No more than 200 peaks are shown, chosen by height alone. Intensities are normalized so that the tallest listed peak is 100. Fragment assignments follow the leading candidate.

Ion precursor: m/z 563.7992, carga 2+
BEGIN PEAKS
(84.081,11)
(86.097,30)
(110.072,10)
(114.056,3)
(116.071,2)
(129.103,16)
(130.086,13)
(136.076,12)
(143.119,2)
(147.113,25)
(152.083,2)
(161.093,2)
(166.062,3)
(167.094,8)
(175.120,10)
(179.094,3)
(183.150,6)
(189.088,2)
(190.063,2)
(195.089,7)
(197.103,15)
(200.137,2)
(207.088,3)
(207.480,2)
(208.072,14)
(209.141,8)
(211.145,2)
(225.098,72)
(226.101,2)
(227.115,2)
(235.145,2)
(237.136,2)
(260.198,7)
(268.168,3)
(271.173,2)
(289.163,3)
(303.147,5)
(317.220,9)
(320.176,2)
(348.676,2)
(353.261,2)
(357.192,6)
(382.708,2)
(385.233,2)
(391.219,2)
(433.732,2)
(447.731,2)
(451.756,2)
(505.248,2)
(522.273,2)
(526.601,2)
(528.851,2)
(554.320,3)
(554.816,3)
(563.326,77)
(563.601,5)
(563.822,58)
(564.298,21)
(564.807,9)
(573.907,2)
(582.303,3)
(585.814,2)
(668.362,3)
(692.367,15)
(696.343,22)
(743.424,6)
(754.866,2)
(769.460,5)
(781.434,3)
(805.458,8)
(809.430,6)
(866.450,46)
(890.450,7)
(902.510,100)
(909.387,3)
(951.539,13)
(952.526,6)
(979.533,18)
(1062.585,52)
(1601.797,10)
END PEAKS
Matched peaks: y1 +R at 175.120; y4 +SPY at 522.273; y7 +LGI at 805.458; y8 +P at 902.510; y8^2 at 451.756; b2 +SH at 225.098; b7 at 692.367; y4-NH3 at 505.248; b2-H2O at 207.088; a2 at 197.103; internal PL-CO at 183.150; internal PL at 211.145; internal PLG at 268.168; imm(L/I) at 86.097; imm(H) at 110.072; imm(Y) at 136.076; b2 M+1 at 226.101
Proposed sequence: SHPLGISPYR
Reliability: good
Mods: none | Molecular formula: C51H79N15O14 | Calculated monoisotopic mass: 1125.5931 Da | Precursor error: -8.2 ppm | Explained intensity: 34% | Bond coverage: 5 of 9 | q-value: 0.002 | Protein: Uncharacterized protein (SMACR_06085, A0A8S8ZPP3) | Protein positions: 447-456 | Order not fixed by the main ion series: S1-H2, L4-I6, P8-Y9

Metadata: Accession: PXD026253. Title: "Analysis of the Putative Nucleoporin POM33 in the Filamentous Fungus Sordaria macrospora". Source organism: Sordaria macrospora. Recorded for this sample: material: mycelium; medium: biomalt maize medium (BMM), liquid; time: 3 days growth; extract: anti-TagRFP-T pulldown, in-gel tryptic digest. Proteins were digested with trypsin. Run on Q Exactive HF. Multiply charged fragments may be listed at their singly charged m/z, since the data were charge-deconvoluted.